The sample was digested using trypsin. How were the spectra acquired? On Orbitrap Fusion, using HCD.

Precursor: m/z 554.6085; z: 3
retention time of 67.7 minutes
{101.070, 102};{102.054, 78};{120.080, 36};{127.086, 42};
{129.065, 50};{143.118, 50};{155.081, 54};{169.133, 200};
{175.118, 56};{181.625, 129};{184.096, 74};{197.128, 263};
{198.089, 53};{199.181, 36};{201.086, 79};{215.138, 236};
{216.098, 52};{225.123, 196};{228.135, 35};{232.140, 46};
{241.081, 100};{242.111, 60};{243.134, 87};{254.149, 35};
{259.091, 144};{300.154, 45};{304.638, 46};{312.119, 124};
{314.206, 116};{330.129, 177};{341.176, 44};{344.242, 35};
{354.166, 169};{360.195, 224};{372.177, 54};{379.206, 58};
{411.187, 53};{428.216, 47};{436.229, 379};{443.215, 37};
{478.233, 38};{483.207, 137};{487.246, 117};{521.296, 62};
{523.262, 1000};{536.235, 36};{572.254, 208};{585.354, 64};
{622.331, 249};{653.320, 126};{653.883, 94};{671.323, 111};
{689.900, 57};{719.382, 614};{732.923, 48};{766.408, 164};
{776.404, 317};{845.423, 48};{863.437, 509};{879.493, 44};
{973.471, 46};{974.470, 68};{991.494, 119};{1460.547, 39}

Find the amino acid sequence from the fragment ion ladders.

The precursor's neutral mass is 1660.804 Da, given m/z 554.6085 and charge 3+.

y ions, from the C-terminus, starting at water plus a proton (19.018):
y1 175.118: +156.100 = R
y2 232.140: +57.022 = G
y3 379.206: +147.066 = F
y4 436.229: +57.023 = G
y5 523.262: +87.033 = S
y6 622.331: +99.069 = V
y7 719.382: +97.051 = P
y8 776.404: +57.022 = G
y9 863.437: +87.033 = S
y10 991.494: +128.057 = Q
Gap from the last y ion to MH+: 670.32 = residues left unassigned

The b series goes from the N-terminus, and its starting value is a proton (1.007):
b2 243.134: +242.127 = a mass that would fit E + L/I, or K + N
b3 372.177: +129.043 = E
b5 572.254: +200.077 = a mass that would fit A + E, or C + P
b6 671.323: +99.069 = V

These singly charged ions give only part of the sequence: (242.127 Da)E(200.077 Da)VQSGPVSGFGR.

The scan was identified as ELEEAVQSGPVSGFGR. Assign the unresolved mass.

The gap of 242.127 is EL, calculated 242.127.
The gap of 200.077 is EA, calculated 200.080.
The peptide's calculated mass is 1660.806 Da.

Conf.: 0.99
Ions assigned:
* 101.07 = immonium Q
* 102.05 = a1
* 120.08 = immonium F
* 127.09 = int GP-CO
* 155.08 = int GP
* 169.13 = int PV-CO
* 175.12 = y1
* 197.13 = int PV
* 198.09 = int QS-H2O
* 201.09 = int EA
* 215.14 = a2
* 216.10 = int QS
* 225.12 = b2-H2O
* 228.14 = int VQ
* 232.14 = y2
* 241.08 = int EE-H2O
* 242.11 = int SGP
* 243.13 = b2
* 254.15 = int GPV
* 259.09 = int EE
* 300.15 = int EAV
* 312.12 = int EEA-H2O
* 330.13 = int EEA
* 354.17 = b3-H2O
* 360.20 = y7²⁺
* 372.18 = b3
* 379.21 = y3
* 428.22 = int EAVQ
* 436.23 = y4
* 443.22 = int LEEA
* 483.21 = b4-H2O
* 487.25 = y10-H2O²⁺
* 523.26 = y5
* 572.25 = b5
* 622.33 = y6
* 671.32 = b6
* 719.38 = y7
* 776.40 = y8
* 845.42 = y9-H2O
* 863.44 = y9
* 974.47 = y10-NH3
* 991.49 = y10